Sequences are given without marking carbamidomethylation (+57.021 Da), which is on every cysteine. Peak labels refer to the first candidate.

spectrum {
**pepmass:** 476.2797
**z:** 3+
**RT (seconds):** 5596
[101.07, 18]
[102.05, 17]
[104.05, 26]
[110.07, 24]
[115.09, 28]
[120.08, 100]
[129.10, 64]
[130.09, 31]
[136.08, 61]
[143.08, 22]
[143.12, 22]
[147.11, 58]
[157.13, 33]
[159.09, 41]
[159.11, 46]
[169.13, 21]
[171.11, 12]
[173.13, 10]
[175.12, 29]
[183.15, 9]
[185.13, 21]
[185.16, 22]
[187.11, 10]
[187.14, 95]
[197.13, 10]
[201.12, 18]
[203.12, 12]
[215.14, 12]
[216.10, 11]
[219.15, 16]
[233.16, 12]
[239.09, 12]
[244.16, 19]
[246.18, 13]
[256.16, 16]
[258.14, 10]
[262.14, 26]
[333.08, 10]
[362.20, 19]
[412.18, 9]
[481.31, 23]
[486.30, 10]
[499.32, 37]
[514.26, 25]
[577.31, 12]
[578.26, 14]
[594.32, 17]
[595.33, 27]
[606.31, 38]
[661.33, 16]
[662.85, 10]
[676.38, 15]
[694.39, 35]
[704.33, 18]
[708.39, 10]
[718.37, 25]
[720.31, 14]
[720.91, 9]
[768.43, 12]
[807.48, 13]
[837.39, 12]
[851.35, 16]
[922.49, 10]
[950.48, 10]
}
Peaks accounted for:
* 101.07 = immonium Q
* 102.05 = immonium E
* 129.10 = y1-18
* 130.09 = y1-17
* 147.11 = y1
* 258.14 = y2-17
* 362.20 = y3
* 481.31 = b5-18
* 499.32 = b5
* 718.37 = y6
Interpretation: KLGLSPLNELSQK [probable, 90%]
Molecular formula: C63H111N17O20; Monoisotopic mass: 1425.8191 Da; Mass error: -1.3 ppm; Cleavages seen: 4 of 12; Protein: Tpd52 like 2b (TPD52L2, A0A671Z1E7); Taxon: Sparus aurata; Neutral mass: 1425.817 Da; Residues whose order the peaks leave open: K1-S5, P6-L7, N8-L10, S11-Q12

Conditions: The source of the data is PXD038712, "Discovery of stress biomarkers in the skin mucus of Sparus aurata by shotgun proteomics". Organism of origin: Sparus aurata. Conditions of this sample: material: skin mucus; treatment: hypoxia. Protein digestion was performed with trypsin. Recorded on Q Exactive.